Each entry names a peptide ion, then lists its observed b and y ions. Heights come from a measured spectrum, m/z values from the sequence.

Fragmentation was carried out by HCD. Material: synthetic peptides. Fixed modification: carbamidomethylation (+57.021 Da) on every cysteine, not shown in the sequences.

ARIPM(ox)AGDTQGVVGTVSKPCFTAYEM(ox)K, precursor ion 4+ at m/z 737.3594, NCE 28
147.1128 <348> [y1] 294.1482 <118> [y2] 341.2296 <95> [b3] 465.2291 <222> [b9²⁺] 529.2584 <128> [b10²⁺]
557.7691 <826> [b11²⁺] 585.3177 <102> [b5] 607.3033 <527> [b12²⁺] 656.3549 <116> [b6] 656.8375 <106> [b13²⁺]
685.3483 <279> [b14²⁺] 689.3125 <194> [y11²⁺] 713.3763 <198> [b7] 735.8721 <109> [b15²⁺] 738.8467 <279> [y12²⁺]
789.3705 <302> [y13²⁺] 817.8813 <999> [y14²⁺] 828.4033 <207> [b8] 867.4155 <961> [y15²⁺] 929.4509 <113> [b9]
945.4604 <484> [y17²⁺] 1009.4897 <74> [y18²⁺] 1057.5095 <195> [b10] 1114.5310 <368> [b11] 1117.5270 <93> [y20²⁺]
1162.4907 <452> [y9] 1213.5994 <296> [b12]

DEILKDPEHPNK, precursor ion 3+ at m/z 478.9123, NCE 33
147.1128 <999> [y1] 245.0768 <689> [b2] 248.1373 <28> [y4²⁺] 261.1557 <368> [y2] 358.1609 <146> [b3]
358.2085 <440> [y3] 361.1850 <255> [y6²⁺] 418.6985 <33> [y7²⁺] 471.2449 <74> [b4] 482.7460 <153> [y8²⁺]
495.2674 <101> [y4] 539.2880 <134> [y9²⁺] 595.8300 <61> [y10²⁺] 624.3100 <35> [y5] 714.3668 <140> [b6]
721.3628 <248> [y6] 836.3897 <145> [y7] 964.4847 <52> [y8]

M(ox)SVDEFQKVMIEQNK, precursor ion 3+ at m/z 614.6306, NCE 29
147.1128 <224> [y1] 235.0747 <373> [b2] 261.1557 <376> [y2] 334.1431 <323> [b3] 381.6944 <43> [y6²⁺]
389.2143 <161> [y3] 449.1701 <48> [b4] 491.2209 <106> [b8²⁺] 495.2761 <199> [y8²⁺] 518.2569 <510> [y4]
540.7551 <49> [b9²⁺] 559.3054 <83> [y9²⁺] 578.2126 <67> [b5] 631.3409 <694> [y5] 632.8395 <320> [y10²⁺]
697.3608 <344> [y11²⁺] 754.8743 <999> [y12²⁺] 762.3815 <928> [y6] 804.4085 <602> [y13²⁺] 847.9246 <414> [y14²⁺]
861.4499 <539> [y7] 981.4346 <41> [b8] 989.5448 <245> [y8] 1080.5031 <47> [b9]

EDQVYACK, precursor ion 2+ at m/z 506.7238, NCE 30
147.1128 <308> [y1] 245.0768 <91> [b2] 271.1256 <20> [y4²⁺] 307.1435 <435> [y2] 373.1354 <140> [b3]
378.1806 <533> [y3] 541.2439 <999> [y4] 640.3123 <341> [y5] 768.3709 <94> [y6] 883.3978 <53> [y7]

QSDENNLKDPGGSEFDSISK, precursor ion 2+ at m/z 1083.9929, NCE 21
234.1448 <89> [y2] 434.2609 <252> [y4] 688.2533 <42> [b6] 696.3563 <75> [y6] 854.4128 <47> [y16²⁺]
918.9341 <182> [y17²⁺] 929.4323 <133> [b8] 967.4241 <55> [b18²⁺] 976.4476 <77> [y18²⁺] 1010.9402 <65> [b19²⁺]
1044.4592 <759> [b9] 1123.5266 <999> [y11] 1238.5536 <211> [y12] 1366.6486 <52> [y13] 1733.7249 <61> [b16]

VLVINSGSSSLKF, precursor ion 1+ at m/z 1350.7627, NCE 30
213.1598 <746> [b2] 294.1812 <353> [y2] 312.2282 <978> [b3] 425.3122 <298> [b4] 581.3293 <228> [y5]
668.3614 <250> [y6] 725.3828 <509> [y7] 812.4149 <580> [y8] 926.4578 <999> [y9] 1039.5419 <626> [y10]
1138.6102 <188> [y11]

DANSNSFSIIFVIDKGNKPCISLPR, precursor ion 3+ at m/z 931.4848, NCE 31
175.1190 <999> [y1] 187.0713 <773> [b2] 272.1717 <212> [y2] 301.1143 <251> [b3] 385.2558 <203> [y3]
635.3585 <490> [y11²⁺] 692.8719 <221> [y12²⁺] 749.4139 <332> [y13²⁺] 842.4553 <920> [y7] 872.4824 <791> [y15²⁺]
929.0244 <863> [y16²⁺] 985.5664 <447> [y17²⁺] 1024.5260 <286> [b19²⁺] 1029.0824 <492> [y18²⁺] 1084.5931 <252> [y9]
1102.6167 <554> [y19²⁺] 1141.6146 <683> [y10] 1146.1327 <317> [y20²⁺] 1203.1542 <535> [y21²⁺] 1269.7096 <340> [y11]
1295.6266 <275> [b12] 1384.7366 <346> [y12]

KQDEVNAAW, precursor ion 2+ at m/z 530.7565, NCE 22
205.0972 <655> [y1] 276.1343 <140> [y2] 347.1714 <14> [y3] 357.6745 <46> [b6²⁺] 372.1878 <6> [b3]
393.1931 <176> [b7²⁺] 428.7116 <48> [b8²⁺] 461.2143 <16> [y4] 501.2303 <16> [b4] 600.2988 <53> [b5]
714.3417 <91> [b6] 785.3788 <276> [b7] 856.4159 <999> [b8]

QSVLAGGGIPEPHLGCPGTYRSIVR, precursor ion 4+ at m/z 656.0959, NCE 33
175.1190 <148> [y1] 216.0979 <177> [b2] 315.1663 <195> [b3] 428.2504 <32> [b4] 499.2875 <15> [b5]
505.9331 <105> [y13³⁺] 538.2841 <592> [y14³⁺] 581.2983 <31> [y15³⁺] 604.8138 <18> [y10²⁺] 613.3304 <25> [b7]
613.6492 <480> [y16³⁺] 633.3246 <317> [y11²⁺] 651.3439 <51> [y17³⁺] 670.3510 <42> [y18³⁺] 670.3519 <42> [b8]
689.3582 <59> [y19³⁺] 689.8666 <271> [y12²⁺] 707.3779 <21> [b15²⁺] 708.3654 <120> [y20³⁺] 732.0444 <80> [y21³⁺]
758.3961 <86> [y13²⁺] 769.7391 <42> [y22³⁺] 806.9225 <598> [y14²⁺] 871.4438 <67> [y15²⁺] 919.9702 <999> [y16²⁺]
1062.0443 <65> [y20²⁺] 1097.5630 <29> [y21²⁺]

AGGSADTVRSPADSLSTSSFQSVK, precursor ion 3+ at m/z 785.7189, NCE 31
129.0659 <122> [b2] 147.1128 <170> [y1] 186.0873 <109> [b3] 246.1812 <39> [y2] 273.1194 <100> [b4]
333.2133 <124> [y3] 344.1565 <107> [b5] 459.1834 <66> [b6] 461.2718 <74> [y4] 500.2463 <78> [b11²⁺]
535.7649 <48> [b12²⁺] 593.2784 <129> [b13²⁺] 608.3402 <93> [y5] 636.7944 <215> [b14²⁺] 693.3364 <72> [b15²⁺]
695.3723 <216> [y6] 727.3621 <130> [y14²⁺] 782.4043 <429> [y7] 815.4006 <118> [b9] 848.9286 <103> [y16²⁺]
874.4083 <61> [b19²⁺] 883.4520 <478> [y8] 898.4629 <74> [y17²⁺] 948.9867 <120> [y18²⁺] 970.4840 <999> [y9]
1006.5002 <208> [y19²⁺] 1042.0188 <197> [y20²⁺] 1085.5348 <70> [y21²⁺] 1114.0455 <64> [y22²⁺] 1170.6001 <103> [y11]
1185.5494 <91> [b13] 1272.5815 <201> [b14] 1385.6655 <60> [b15]

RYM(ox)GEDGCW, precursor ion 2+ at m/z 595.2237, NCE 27
205.0972 <597> [y1] 320.1717 <30> [b2] 327.1392 <23> [b5²⁺] 365.1278 <139> [y2] 384.6527 <24> [b6²⁺]
413.1634 <84> [b7²⁺] 422.1493 <10> [y3] 467.2071 <120> [b3] 493.1787 <19> [b8²⁺] 524.2286 <26> [b4]
537.1762 <16> [y4] 653.2712 <165> [b5] 666.2188 <3> [y5] 723.2403 <17> [y6] 768.2981 <158> [b6]
825.3196 <340> [b7] 870.2757 <8> [y7] 985.3502 <999> [b8]

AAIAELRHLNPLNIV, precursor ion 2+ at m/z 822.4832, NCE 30
143.0815 <14> [b2] 231.1703 <48> [y2] 256.1656 <83> [b3] 327.2027 <47> [b4] 345.2133 <33> [y3]
431.7483 <21> [b8²⁺] 456.2453 <41> [b5] 488.2903 <27> [b9²⁺] 538.3222 <38> [y9²⁺] 545.3118 <620> [b10²⁺]
555.3501 <203> [y5] 593.8382 <300> [b11²⁺] 650.3802 <301> [b12²⁺] 669.3930 <38> [y6] 707.4017 <999> [b13²⁺]
725.4304 <91> [b7] 763.9437 <362> [b14²⁺] 862.4894 <83> [b8] 975.5734 <233> [b9] 1075.6371 <39> [y9]
1089.6163 <593> [b10] 1186.6691 <18> [b11] 1188.7212 <36> [y10] 1299.7532 <73> [b12] 1317.7638 <39> [y11]
1388.8009 <44> [y12] 1413.7961 <32> [b13]